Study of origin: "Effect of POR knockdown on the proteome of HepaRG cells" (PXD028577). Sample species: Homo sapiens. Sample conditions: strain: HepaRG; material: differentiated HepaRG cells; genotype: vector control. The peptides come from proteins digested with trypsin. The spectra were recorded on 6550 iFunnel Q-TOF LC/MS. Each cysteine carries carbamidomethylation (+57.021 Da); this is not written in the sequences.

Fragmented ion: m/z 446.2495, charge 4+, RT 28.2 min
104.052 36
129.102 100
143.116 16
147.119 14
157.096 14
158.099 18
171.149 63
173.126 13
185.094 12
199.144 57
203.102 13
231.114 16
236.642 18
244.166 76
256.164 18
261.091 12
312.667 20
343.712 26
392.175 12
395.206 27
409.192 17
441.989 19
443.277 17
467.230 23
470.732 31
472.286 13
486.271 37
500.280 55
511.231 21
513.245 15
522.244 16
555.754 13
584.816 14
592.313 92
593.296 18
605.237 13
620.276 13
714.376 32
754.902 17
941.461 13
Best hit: GVVVMIPSYALHRDPK (0.90)
Modified residues: none; Precursor mass error: +1.7 ppm; Intensity explained: 63%; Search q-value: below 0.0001; Protein: Cytochrome P450 3A4 (CYP3A4, P08684); Location: 391-406; Order taken from the database: G1-V2, P7-S8, Y9-D14, P15-K16
Fragment assignments:
  104.052 imm M
  129.102 a2
  157.096 b2
  171.149 int VV-CO
  199.144 int VV
  231.114 int VM
  244.166 y2
  256.164 b3
  395.206 y10+++
  409.192 int HRD
  441.989 precursor-NH3++++
  486.271 b5
  500.280 y8++
  592.313 y10++
  714.376 y12++
  754.902 y13-H2O++